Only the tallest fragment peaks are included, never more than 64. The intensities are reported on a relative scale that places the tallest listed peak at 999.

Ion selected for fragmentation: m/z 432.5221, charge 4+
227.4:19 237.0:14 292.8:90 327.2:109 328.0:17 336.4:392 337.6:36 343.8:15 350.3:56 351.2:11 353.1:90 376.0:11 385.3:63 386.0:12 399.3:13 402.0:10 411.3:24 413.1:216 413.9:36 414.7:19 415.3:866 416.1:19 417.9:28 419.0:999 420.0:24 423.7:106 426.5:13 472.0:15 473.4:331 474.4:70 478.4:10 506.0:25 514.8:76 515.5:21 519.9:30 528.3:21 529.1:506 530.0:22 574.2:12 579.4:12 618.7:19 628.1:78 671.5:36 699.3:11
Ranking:
* DK[+229.1629]PEK[+229.1629]PPTK[+229.1629] (99%)
Explained intensity: 65%
From protein: Calpastatin (Cast, P51125)
Position in protein: 706-714
Protein's organism: Mus musculus
Fragment matches: 671.5 = y4; 336.4 = y4 2+; 514.8 = y5 2+; 628.1 = y7 2+; 419.0 = y7 3+; 473.4 = b2; 350.3 = b4 2+; 529.1 = b5 2+; 353.1 = b5 3+; 327.2 = y4-H2O 2+; 413.1 = y7-H2O 3+; 519.9 = b5-H2O 2+; 474.4 = b2 13C

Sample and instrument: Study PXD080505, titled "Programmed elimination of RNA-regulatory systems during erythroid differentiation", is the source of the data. The study's record names Homo sapiens and Mus musculus. The study asks how the CTLH (GID) ubiquitin ligase complex, directed by YPEL5, eliminates RNA-regulatory proteins during late erythropoiesis. These runs are the 12 basic reversed-phase fractions of one TMT-multiplexed proteomics experiment on sorted blood reticulocytes, apparently comparing mice deficient in UBE2H or MAEA (CTLH pathway components) with controls. Experimental condition: material: sorted blood reticulocytes; method: TMT multiplexed, SPS-MS3 with FAIMS; fraction: BPRP fraction 05. The protease here was trypsin. Fragmentation mode: CID. Fragment masses are of low resolution, good to about 0.5 m/z.